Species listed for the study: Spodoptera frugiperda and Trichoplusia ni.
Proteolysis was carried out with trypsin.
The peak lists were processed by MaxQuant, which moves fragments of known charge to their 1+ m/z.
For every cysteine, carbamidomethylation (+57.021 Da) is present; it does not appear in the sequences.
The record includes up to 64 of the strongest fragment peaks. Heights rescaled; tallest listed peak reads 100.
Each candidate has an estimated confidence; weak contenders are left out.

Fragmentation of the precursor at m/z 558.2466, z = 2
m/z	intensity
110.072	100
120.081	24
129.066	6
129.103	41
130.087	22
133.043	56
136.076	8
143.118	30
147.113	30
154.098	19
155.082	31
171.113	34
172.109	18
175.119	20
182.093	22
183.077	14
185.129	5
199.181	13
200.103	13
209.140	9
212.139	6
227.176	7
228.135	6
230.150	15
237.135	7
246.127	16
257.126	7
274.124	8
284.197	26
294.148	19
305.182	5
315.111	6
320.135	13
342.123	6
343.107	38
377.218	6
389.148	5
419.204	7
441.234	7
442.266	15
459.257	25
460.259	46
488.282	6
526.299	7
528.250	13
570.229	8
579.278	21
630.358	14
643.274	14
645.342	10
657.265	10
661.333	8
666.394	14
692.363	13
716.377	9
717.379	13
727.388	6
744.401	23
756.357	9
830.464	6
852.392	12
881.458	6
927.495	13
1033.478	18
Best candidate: QACLDSFM[Oxidation]K
Match confidence: confident
Chemical formula: C46H74N12O16S2 | Termini: one end was not made by the enzyme
Peaks accounted for: 120.08 -> F immonium; 129.10 -> y1-H2O; 130.09 -> y1-NH3; 133.04 -> C(cam) immonium; 147.11 -> y1; 172.11 -> a2; 182.09 -> b2-H2O; 183.08 -> b2-NH3; 200.10 -> b2; 230.15 -> y2-CH4SO; 294.15 -> y2; 342.12 -> b3-H2O; 343.11 -> b3-NH3; 377.22 -> y3-CH4SO; 389.15 -> int. CLD; 528.25 -> y4; 570.23 -> b5-H2O; 579.28 -> y5-CH4SO; 643.27 -> y5; 657.27 -> b6-H2O; 692.36 -> y6-CH4SO; 756.36 -> y6; 852.39 -> y7-CH4SO